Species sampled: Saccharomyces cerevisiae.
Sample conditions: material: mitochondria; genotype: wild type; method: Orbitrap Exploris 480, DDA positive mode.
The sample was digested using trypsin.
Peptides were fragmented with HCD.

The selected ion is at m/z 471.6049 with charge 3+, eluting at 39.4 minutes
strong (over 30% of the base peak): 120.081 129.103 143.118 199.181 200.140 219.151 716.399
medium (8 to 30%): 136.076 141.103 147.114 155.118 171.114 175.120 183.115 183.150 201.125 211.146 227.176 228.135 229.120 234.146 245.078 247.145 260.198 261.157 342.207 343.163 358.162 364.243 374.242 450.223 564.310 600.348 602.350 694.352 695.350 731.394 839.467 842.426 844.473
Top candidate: GITSPILMEAPKR
Match confidence: 90%
Modified residues: none
Elemental formula: C62H109N17O18S
Theoretical neutral mass: 1411.7857 Da
Matched intensity: 16%
Cleavages seen: 5 of 12
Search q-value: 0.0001
From protein: Mitochondrial 2-oxodicarboxylate carrier 1 (ODC1, Q03028)
Position in protein: 83-95
Organism: Saccharomyces cerevisiae
Annotated peaks:
143.118: a2
844.473: y7
731.394: y6
171.114: b2
600.348: y5
175.120: y1